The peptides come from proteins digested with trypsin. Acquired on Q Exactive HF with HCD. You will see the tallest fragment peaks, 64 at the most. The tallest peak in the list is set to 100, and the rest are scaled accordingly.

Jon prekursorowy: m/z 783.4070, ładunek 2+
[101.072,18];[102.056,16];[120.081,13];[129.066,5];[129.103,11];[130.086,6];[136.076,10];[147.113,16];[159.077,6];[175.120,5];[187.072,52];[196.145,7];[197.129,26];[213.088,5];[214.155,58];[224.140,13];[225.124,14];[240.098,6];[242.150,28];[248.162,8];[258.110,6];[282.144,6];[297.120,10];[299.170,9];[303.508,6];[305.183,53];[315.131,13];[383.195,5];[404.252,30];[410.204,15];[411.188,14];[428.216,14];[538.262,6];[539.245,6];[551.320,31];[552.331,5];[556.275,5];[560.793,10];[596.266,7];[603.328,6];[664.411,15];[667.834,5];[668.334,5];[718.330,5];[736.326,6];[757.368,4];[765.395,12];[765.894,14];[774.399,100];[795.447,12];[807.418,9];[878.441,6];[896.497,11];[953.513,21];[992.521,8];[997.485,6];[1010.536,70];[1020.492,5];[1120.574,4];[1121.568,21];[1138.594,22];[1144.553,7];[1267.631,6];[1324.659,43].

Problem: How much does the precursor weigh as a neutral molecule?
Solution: By the relation M = (m/z − 1.00728) × 2, M is 1564.799 Da.

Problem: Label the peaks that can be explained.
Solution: a1 (101.072); Imm-E (102.056); Imm-F (120.081); y1-H2O (129.103); y1-NH3 (130.086); y1 (147.113); int GT (159.077); int GE (187.072); a2 (214.155); b2-H2O (224.140); b2-NH3 (225.124); int EQ-H2O (240.098); b2 (242.150); y2 (248.162); int EQ (258.110); b3-NH3 (282.144); int GEQ-H2O (297.120); b3 (299.170); y3 (305.183); int GEQ (315.131); y4 (404.252); b4-H2O (410.204); b4-NH3 (411.188); b4 (428.216); b5-H2O (538.262); b5-NH3 (539.245); y5 (551.320); b5 (556.275); y11-H2O^2 (560.793); b6-NH3 (596.266); y6 (664.411); precursor-H2O^2 (774.399); y7 (795.447); y8 (896.497); y9 (953.513); y10-H2O (992.521); b10-H2O (997.485); y10 (1010.536); y11-H2O (1120.574); y11-NH3 (1121.568); y11 (1138.594); b11-H2O (1144.553); y12 (1267.631); y13 (1324.659)

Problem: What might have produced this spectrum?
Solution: QLGEQGGTMLFVGTK [secure, 99%]

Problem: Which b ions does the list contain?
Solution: b2, b3, b4 and b5.